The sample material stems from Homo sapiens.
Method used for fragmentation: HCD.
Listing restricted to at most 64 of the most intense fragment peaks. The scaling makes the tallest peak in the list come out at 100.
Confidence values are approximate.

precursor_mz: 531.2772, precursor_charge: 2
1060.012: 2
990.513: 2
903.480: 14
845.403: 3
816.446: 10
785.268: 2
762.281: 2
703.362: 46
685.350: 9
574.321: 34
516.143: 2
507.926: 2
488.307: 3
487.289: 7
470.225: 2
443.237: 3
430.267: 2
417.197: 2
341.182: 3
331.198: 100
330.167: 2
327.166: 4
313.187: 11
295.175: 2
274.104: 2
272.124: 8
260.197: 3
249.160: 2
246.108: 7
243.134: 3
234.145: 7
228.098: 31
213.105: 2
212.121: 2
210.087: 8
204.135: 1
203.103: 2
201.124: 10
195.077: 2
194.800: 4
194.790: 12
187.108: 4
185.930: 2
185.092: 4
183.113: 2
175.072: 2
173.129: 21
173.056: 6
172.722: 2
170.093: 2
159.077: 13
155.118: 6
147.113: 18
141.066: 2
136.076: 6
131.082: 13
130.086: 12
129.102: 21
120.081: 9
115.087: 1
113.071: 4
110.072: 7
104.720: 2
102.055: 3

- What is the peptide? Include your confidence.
  ASSLQ[Deamidated]SGVPSK (99%)

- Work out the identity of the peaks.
  y1-H2O (129.102) | y1-NH3 (130.086) | a2 (131.082) | b2-H2O (141.066) | y1 (147.113) | b2 (159.077) | int. SL-CO (173.129) | int. SS (175.072) | int. SL-H2O (183.113) | int. PS (185.092) | int. SL (201.124) | b3-H2O (228.098) | y2 (234.145) | int. LQ[Deamidated] (243.134) | b3 (246.108) | int. Q[Deamidated]SG (274.104) | y3-H2O (313.187) | int. SLQ[Deamidated] (330.167) | y3 (331.198) | b4-H2O (341.182) | int. SSLQ[Deamidated] (417.197) | y4 (430.267) | y9-H2O++ (443.237) | b5-H2O (470.225) | y5 (487.289) | y6 (574.321) | y7-H2O (685.350) | y7 (703.362) | y8 (816.446) | y9 (903.480) | y10 (990.513)

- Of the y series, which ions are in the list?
  y1, y2, y3, y4, y5, y6, y7, y8, y9 and y10.

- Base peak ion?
  The identity of the m/z 331.198 peak is y3: the last 3 residues (PSK), charge 1+.

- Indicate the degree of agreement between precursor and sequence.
  Since the calculated m/z is 531.2773, the error works out to -0.2 ppm.

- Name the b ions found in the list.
  b2 and b3.